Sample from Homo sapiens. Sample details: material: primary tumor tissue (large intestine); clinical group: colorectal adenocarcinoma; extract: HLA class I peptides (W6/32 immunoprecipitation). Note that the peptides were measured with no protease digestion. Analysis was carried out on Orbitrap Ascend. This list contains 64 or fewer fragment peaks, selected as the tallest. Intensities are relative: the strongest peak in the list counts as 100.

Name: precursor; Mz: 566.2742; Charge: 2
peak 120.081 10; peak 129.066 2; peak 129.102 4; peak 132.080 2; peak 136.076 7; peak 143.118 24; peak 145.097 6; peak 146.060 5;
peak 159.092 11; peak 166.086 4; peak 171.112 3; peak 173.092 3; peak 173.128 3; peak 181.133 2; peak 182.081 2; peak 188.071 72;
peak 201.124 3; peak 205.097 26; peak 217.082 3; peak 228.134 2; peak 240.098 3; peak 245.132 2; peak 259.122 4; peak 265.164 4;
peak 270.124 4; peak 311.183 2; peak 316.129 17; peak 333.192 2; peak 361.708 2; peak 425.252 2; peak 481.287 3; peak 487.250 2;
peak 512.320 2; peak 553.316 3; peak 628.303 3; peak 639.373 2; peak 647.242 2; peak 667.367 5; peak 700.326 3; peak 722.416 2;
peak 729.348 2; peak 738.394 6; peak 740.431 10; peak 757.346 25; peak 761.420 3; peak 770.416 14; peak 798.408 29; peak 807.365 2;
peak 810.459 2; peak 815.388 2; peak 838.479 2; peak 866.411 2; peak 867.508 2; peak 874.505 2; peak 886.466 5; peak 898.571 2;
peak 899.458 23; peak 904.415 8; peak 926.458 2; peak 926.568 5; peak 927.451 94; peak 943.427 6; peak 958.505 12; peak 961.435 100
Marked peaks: {"205.097": "y1 +W", "807.365": "y5", "904.415": "y6 +P", "961.435": "y7 +G", "171.112": "b2 +AV", "228.134": "b3 +G", "481.287": "b5 +PR", "667.367": "b6 +W", "798.408": "b7 +M", "927.451": "b8 +E", "316.129": "y2-H2O", "943.427": "y7-H2O", "143.118": "a2", "639.373": "a6", "770.416": "a7", "899.458": "a8", "311.183": "int GPR", "700.326": "int PRWME", "159.092": "immonium W"}
Call: AVGPRWMEW
How sure: 0.99
Other candidates: none
Mods: none; Molecular formula: C53H74N14O12S; Precursor error: +0.6 ppm; Bond coverage: 7 of 8; Protein: Protein mono-ADP-ribosyltransferase PARP9 (PARP9, Q8IXQ6); Protein positions: 196-204; Species: Homo sapiens; Measured neutral mass: 1130.534 Da